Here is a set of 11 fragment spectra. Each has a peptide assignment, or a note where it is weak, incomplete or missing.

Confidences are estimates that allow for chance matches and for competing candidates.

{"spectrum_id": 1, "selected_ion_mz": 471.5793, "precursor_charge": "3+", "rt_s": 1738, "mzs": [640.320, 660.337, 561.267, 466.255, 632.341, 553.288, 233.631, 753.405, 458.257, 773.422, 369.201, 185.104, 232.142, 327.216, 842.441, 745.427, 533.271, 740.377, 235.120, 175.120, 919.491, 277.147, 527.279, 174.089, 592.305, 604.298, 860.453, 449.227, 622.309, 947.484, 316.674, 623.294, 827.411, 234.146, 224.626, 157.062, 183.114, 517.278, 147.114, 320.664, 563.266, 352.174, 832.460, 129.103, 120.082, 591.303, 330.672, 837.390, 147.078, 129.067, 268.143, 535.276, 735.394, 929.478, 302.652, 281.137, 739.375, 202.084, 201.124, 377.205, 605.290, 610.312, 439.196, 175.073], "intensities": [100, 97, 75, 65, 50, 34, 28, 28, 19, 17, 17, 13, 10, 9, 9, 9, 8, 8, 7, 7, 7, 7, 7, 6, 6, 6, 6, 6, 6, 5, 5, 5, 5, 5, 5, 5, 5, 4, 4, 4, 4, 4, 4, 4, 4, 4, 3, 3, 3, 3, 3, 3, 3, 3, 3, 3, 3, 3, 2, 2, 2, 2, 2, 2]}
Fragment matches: y6 640.320 | b6 660.337 | b5 561.267 | y4 466.255 | a6 632.341 | y5 553.288 | y4²⁺ 233.631 | y7 753.405 | b4 458.257 | b7 773.422 | y3 369.201 | y3²⁺ 185.104 | y2 232.142 | b3 327.216 | b8-H2O 842.441 | a7 745.427 | a5 533.271 | int(PH) 235.120 | y1 175.120 | a9 919.491 | y5²⁺ 277.147 | b8 860.453 | y4-NH3 449.227 | y6-H2O 622.309 | b9 947.484 | y6-NH3 623.294 | int(SS-H2O) 157.062 | int(LS-H2O) 183.114 | y6²⁺ 320.664 | y3-NH3 352.174 | a8 832.460 | b2-NH3²⁺ 120.082 | b11²⁺ 591.303 | b6²⁺ 330.672 | int(SS-CO) 147.078 | y5-H2O²⁺ 268.143 | y5-H2O 535.276 | y7-H2O 735.394 | b9-H2O 929.478 | b5²⁺ 281.137 | int(LS) 201.124 | y7²⁺ 377.205 | int(SS) 175.073
Interpretation: RVAMCVLSSPHGR - 0.99

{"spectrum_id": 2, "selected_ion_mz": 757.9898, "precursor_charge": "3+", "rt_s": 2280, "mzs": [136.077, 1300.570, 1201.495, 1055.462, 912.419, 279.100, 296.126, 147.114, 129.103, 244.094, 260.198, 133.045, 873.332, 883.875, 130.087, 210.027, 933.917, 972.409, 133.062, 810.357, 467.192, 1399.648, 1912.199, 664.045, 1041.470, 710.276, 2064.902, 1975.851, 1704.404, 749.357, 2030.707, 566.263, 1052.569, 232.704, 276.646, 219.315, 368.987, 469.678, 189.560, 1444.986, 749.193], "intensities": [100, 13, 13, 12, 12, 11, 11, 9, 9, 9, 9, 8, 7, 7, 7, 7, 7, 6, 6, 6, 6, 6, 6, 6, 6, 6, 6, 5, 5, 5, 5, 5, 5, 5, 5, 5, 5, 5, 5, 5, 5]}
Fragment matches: Y immonium 136.077 | y10 1300.570 | y9 1201.495 | y7 912.419 | b2 279.100 | y1 147.114 | y1-H2O 129.103 | int(N[Deamidated]Q) 244.094 | y2 260.198 | C(cam) immonium 133.045 | b7 873.332 | y14²⁺ 883.875 | y1-NH3 130.087 | b8 972.409 | int(VDDH) 467.192 | y11 1399.648 | y8 1041.470 | y16-H2O 1975.851 | y6 749.357
Interpretation: YN[Deamidated]QVDDHVVC[Carbamidomethyl]EYC[Carbamidomethyl]EAEIK - 0.98

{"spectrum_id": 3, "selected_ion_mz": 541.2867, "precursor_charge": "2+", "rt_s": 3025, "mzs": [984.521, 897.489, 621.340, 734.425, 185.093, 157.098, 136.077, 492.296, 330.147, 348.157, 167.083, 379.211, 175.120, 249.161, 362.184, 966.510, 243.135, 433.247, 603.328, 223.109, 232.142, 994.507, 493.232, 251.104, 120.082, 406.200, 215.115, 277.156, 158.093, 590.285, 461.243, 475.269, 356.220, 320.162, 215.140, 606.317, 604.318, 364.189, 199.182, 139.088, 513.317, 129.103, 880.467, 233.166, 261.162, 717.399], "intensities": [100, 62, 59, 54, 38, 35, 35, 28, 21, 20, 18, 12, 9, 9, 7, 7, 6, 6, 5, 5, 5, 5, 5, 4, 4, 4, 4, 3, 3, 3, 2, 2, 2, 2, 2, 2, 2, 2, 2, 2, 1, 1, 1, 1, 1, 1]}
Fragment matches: y8 984.521 | y7 897.489 | y5 621.340 | y6 734.425 | b2 185.093 | a2 157.098 | Y immonium 136.077 | y4 492.296 | b3-H2O 330.147 | b3 348.157 | b2-H2O 167.083 | y3 379.211 | y1 175.120 | int(YI-CO) 249.161 | y3-NH3 362.184 | y8-H2O 966.510 | int(IE) 243.135 | a4 433.247 | y5-H2O 603.328 | int(SY-CO) 223.109 | y2 232.142 | int(SYIE) 493.232 | int(SY) 251.104 | F immonium 120.082 | int(YIE) 406.200 | y2-NH3 215.115 | int(YI) 277.156 | y1-NH3 158.093 | b5 590.285 | b4 461.243 | y4-NH3 475.269 | int(IEI) 356.220 | a3 320.162 | int(IE-CO) 215.140 | y5-NH3 604.318 | int(SYI) 364.189 | y7-NH3 880.467 | int(IF-CO) 233.166 | int(IF) 261.162 | y6-NH3 717.399
Interpretation: PSYIEIFGR - 0.99

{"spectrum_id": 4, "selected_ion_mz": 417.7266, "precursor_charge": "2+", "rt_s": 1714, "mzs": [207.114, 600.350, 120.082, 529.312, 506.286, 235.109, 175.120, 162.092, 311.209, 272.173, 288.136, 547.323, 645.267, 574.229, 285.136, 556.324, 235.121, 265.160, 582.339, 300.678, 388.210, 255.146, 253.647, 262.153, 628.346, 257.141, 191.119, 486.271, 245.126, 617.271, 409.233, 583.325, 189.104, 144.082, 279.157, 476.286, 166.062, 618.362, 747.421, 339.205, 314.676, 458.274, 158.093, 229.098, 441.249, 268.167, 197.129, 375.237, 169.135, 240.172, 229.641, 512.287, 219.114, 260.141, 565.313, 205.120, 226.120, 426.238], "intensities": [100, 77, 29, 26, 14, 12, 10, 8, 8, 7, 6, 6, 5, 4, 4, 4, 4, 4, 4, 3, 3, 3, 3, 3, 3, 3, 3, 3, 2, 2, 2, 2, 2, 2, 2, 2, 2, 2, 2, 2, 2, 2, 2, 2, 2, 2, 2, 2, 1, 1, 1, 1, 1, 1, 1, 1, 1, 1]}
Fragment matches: none made
Interpretation: unassigned

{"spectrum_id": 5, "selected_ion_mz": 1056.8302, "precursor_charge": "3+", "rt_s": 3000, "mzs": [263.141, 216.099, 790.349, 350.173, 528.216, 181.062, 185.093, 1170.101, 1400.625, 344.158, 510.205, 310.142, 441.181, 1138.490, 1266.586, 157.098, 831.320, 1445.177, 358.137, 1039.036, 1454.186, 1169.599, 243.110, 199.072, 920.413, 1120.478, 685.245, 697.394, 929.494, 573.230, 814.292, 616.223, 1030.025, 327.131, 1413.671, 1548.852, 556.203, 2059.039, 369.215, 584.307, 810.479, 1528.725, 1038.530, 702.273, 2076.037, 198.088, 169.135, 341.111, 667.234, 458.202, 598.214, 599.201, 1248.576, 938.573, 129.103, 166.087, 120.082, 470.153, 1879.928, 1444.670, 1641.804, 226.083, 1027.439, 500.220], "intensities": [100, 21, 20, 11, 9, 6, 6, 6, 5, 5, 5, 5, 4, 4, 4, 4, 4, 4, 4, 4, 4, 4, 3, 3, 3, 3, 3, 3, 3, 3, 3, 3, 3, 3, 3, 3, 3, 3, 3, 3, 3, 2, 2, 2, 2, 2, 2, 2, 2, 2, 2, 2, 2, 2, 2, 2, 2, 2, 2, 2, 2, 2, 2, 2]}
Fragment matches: y2 263.141 | b2 216.099 | y7 790.349 | y3 350.173 | int(PPDMS) 528.216 | int(SP) 185.093 | y22²⁺ M+1 1170.101 | y13 1400.625 | b3 344.158 | int(PPD) 310.142 | int(PPDM) 441.181 | int(SP-CO) 157.098 | b7 831.320 | b27-NH3²⁺ 1445.177 | int(QND) 358.137 | y22²⁺ 1169.599 | int(QN) 243.110 | b2-NH3 199.072 | b6-NH3 685.245 | b5 573.230 | b7-NH3 814.292 | b3-NH3 327.131 | b5-NH3 556.203 | int(PVAT) 369.215 | int(PVATSQ) 584.307 | y14 1528.725 | b6 702.273 | b2-H2O 198.088 | b4 458.202 | y1 166.087 | F immonium 120.082 | b27-H2O²⁺ 1444.670 | y15 1641.804 | b9 1027.439
Interpretation: SQQNDEEPVATSQLLKPHTTSSPPDMSPF - 0.99

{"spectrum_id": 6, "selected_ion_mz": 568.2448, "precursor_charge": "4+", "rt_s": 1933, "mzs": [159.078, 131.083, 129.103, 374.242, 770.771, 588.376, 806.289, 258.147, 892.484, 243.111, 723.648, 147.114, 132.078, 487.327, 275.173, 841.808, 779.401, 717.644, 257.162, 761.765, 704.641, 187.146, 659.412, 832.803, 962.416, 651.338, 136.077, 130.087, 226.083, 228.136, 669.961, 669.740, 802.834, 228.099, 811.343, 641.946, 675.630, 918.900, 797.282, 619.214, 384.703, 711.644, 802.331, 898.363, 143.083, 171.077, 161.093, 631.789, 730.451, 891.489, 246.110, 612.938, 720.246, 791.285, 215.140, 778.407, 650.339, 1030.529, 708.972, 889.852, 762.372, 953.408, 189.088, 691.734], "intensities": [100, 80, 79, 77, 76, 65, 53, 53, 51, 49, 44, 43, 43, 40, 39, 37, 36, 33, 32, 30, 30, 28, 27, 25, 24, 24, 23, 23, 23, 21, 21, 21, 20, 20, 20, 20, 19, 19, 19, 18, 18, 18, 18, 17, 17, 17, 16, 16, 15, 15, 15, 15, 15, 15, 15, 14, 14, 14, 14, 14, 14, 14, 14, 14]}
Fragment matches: b2 159.078 | a2 131.083 | y1-H2O 129.103 | y3 374.242 | b14²⁺ 770.771 | y5 588.376 | b15²⁺ 806.289 | y2-NH3 258.147 | y20³⁺ 723.648 | y1 147.114 | y4 487.327 | y2 275.173 | b16²⁺ 841.808 | y2-H2O 257.162 | b14-H2O²⁺ 761.765 | y19³⁺ 704.641 | int(TI-CO) 187.146 | y6 659.412 | b16-H2O²⁺ 832.803 | y17²⁺ 962.416 | Y immonium 136.077 | y1-NH3 130.087 | int(VQ) 228.136 | b12²⁺ 669.740 | y14-H2O²⁺ M+1 802.834 | b3-H2O 228.099 | y14²⁺ 811.343 | y17³⁺ 641.946 | y18³⁺ 675.630 | y16²⁺ 918.900 | b15-H2O²⁺ 797.282 | y14-H2O²⁺ 802.331 | int(AA) 143.083 | int(ST-H2O) 171.077 | int(ST-CO) 161.093 | y11²⁺ 631.789 | y7 730.451 | b3 246.110 | y16³⁺ 612.938 | int(TI) 215.140 | y17-H2O²⁺ 953.408 | int(ST) 189.088
Interpretation: TGSTSSKEDDYESDAATIVQK with a calcium ion in place of two protons (+37.947 Da) (unlocalised) - 0.90

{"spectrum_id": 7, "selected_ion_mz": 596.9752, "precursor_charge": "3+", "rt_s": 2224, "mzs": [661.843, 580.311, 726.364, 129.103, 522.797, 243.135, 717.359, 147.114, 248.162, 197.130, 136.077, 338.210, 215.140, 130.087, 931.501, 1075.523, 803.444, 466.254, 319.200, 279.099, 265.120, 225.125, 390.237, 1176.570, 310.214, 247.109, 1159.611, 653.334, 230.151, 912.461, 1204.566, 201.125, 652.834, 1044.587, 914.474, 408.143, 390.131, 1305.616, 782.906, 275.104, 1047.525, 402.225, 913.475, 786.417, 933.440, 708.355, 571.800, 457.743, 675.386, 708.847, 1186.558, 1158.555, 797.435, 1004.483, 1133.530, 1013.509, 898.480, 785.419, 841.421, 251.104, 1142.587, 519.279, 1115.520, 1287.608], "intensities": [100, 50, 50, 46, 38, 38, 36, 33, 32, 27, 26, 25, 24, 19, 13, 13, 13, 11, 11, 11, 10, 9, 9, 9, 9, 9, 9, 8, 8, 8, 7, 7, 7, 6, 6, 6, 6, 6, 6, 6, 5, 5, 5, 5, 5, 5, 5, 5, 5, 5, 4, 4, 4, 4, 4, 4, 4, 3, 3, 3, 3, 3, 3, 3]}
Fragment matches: y11²⁺ 661.843 | y10²⁺ 580.311 | y12²⁺ 726.364 | y1-H2O 129.103 | y9²⁺ 522.797 | int(LE) 243.135 | y12-H2O²⁺ 717.359 | y1 147.114 | y2 248.162 | a2 197.130 | Y immonium 136.077 | b3 338.210 | int(LE-CO) 215.140 | y1-NH3 130.087 | y8 931.501 | y7 803.444 | y8²⁺ 466.254 | y3 319.200 | int(YD) 279.099 | b2 225.125 | y4 390.237 | a3 310.214 | y10 1159.611 | y11-NH3²⁺ 653.334 | y2-H2O 230.151 | y11-H2O²⁺ 652.834 | y9 1044.587 | y8-NH3 914.474 | int(EYD) 408.143 | int(EYD-H2O) 390.131 | y13²⁺ 782.906 | y7²⁺ 402.225 | y7-NH3 786.417 | y10-NH3²⁺ 571.800 | y8-NH3²⁺ 457.743 | y6 675.386 | int(YD-CO) 251.104 | y10-NH3 1142.587 | y5 519.279
Interpretation: [Glu->pyro-Glu]-ELLEYDLQQREAATK - 0.75

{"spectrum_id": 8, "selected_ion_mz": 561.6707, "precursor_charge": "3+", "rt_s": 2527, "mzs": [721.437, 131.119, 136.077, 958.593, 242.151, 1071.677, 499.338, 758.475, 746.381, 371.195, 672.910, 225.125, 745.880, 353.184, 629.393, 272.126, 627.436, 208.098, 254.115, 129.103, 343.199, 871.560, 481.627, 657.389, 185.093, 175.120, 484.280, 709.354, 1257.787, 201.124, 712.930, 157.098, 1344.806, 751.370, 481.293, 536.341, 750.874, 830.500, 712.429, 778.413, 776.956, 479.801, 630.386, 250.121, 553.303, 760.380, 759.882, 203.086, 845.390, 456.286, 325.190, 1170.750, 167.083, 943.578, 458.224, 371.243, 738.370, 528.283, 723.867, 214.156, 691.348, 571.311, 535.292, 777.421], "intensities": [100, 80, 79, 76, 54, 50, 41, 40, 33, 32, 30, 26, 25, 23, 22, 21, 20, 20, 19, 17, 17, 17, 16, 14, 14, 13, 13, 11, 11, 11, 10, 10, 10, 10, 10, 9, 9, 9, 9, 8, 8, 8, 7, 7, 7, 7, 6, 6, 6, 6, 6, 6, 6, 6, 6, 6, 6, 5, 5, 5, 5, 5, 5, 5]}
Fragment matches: y13²⁺ 721.437 | y8 958.593 | b2 242.151 | y9 1071.677 | y4 499.338 | y6 758.475 | int(PSSV) 371.195 | y12²⁺ 672.910 | b2-NH3 225.125 | y11²⁺ 629.393 | int(PSS) 272.126 | y5 627.436 | int(PSS-H2O) 254.115 | y1-H2O 129.103 | y7 871.560 | y13³⁺ M+1 481.627 | int(PS) 185.093 | int(PSSVI) 484.280 | y11 1257.787 | int(IS) 201.124 | y13-NH3²⁺ 712.930 | int(PS-CO) 157.098 | y12 1344.806 | y13³⁺ 481.293 | y9²⁺ 536.341 | y13-H2O²⁺ 712.429 | y14-NH3²⁺ 776.956 | y8²⁺ 479.801 | y10 1170.750 | int(PS-H2O) 167.083 | a2 214.156 | int(PSSVIS) 571.311
Interpretation: LQPSSVISIMKPVRK - 0.99

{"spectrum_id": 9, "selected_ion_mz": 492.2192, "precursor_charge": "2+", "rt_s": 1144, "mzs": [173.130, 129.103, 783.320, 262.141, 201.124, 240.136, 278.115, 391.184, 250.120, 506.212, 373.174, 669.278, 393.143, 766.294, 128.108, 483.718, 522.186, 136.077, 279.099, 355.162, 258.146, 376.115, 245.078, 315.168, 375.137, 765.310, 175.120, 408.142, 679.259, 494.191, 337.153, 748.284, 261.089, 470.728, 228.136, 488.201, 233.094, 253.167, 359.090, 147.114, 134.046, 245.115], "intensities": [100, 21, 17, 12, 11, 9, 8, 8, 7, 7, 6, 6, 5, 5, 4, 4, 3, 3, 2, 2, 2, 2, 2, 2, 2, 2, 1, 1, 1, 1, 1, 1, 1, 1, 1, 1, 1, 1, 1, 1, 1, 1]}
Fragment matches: a2 173.130 | y6 783.320 | y2 262.141 | b2 201.124 | int(EK-H2O) 240.136 | int(NY) 278.115 | y3 391.184 | int(NY-CO) 250.120 | y4 506.212 | y3-H2O 373.174 | y5 669.278 | int(NYD) 393.143 | y6-NH3 766.294 | int(NYDE) 522.186 | Y immonium 136.077 | int(YD) 279.099 | int(EK) 258.146 | int(DE) 245.078 | b3 315.168 | y6-H2O 765.310 | int(YDE) 408.142 | int(IN) 228.136 | y4-H2O 488.201 | y1 134.046 | y2-NH3 245.115
Interpretation: SINYDEKD - 0.99

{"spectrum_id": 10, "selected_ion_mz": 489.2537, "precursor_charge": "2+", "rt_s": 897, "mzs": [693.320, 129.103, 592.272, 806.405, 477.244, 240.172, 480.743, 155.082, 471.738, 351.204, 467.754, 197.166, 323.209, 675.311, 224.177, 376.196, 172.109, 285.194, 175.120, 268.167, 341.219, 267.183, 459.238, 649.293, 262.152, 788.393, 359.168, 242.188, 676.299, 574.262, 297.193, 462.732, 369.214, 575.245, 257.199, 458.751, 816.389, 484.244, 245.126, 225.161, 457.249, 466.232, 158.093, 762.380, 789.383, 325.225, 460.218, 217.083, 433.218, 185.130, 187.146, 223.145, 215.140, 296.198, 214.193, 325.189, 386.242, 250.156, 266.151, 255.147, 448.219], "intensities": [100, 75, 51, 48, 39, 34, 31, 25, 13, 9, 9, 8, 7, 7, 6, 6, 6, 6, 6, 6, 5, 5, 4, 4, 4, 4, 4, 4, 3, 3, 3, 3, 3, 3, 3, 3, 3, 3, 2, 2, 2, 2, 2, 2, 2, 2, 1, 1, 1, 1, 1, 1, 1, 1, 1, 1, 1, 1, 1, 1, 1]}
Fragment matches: y6 693.320 | y5 592.272 | y7 806.405 | y4 477.244 | precursor-NH3²⁺ 480.743 | y6-H2O 675.311 | y3 376.196 | b1 172.109 | b2 285.194 | y1 175.120 | b2-NH3 268.167 | b2-H2O 267.183 | y4-H2O 459.238 | y2 262.152 | y7-H2O 788.393 | y3-NH3 359.168 | y6-NH3 676.299 | y5-H2O 574.262 | b3-NH3 369.214 | y5-NH3 575.245 | a2 257.199 | b4-NH3 484.244 | y2-NH3 245.126 | y1-NH3 158.093 | y7-NH3 789.383 | y4-NH3 460.218 | int(TD) 217.083 | int(IT-CO) 187.146 | int(IT) 215.140 | b3 386.242
Interpretation: [Carbamyl]-KITDTNSR - 0.90

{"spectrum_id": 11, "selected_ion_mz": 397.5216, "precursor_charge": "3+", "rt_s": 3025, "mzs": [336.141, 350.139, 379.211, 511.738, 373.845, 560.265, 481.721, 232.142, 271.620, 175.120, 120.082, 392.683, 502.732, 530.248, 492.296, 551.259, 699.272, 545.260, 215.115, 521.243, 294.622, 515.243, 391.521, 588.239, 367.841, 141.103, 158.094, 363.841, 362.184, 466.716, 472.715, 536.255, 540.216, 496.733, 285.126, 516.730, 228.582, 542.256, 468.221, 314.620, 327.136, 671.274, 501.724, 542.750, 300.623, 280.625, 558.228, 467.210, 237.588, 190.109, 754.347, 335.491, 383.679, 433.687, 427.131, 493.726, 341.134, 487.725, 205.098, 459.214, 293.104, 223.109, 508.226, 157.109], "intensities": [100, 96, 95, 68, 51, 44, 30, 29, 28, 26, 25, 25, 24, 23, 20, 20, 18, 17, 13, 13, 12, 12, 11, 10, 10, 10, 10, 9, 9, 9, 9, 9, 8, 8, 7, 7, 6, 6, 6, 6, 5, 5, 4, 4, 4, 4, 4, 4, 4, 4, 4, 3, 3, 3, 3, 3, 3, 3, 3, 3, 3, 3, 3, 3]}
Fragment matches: y3 379.211 | y8²⁺ 511.738 | y9³⁺ 373.845 | y9²⁺ 560.265 | y2 232.142 | y1 175.120 | F immonium 120.082 | y8-H2O²⁺ 502.732 | y4 492.296 | y9-H2O²⁺ 551.259 | b6 699.272 | y2-NH3 215.115 | precursor-H2O³⁺ 391.521 | a2 141.103 | y1-NH3 158.094 | y3-NH3 362.184 | y7²⁺ 468.221 | a6 671.274 | y3²⁺ 190.109 | int(FG) 205.098 | y7-H2O²⁺ 459.214 | y1-H2O 157.109
Interpretation: APSYIEIFGR with a calcium ion in place of two protons (+37.947 Da) (unlocalised) - 0.90

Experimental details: The proteins were cleaved with trypsin. Recorded with HCD fragmentation (instrument: Orbitrap Exploris 480).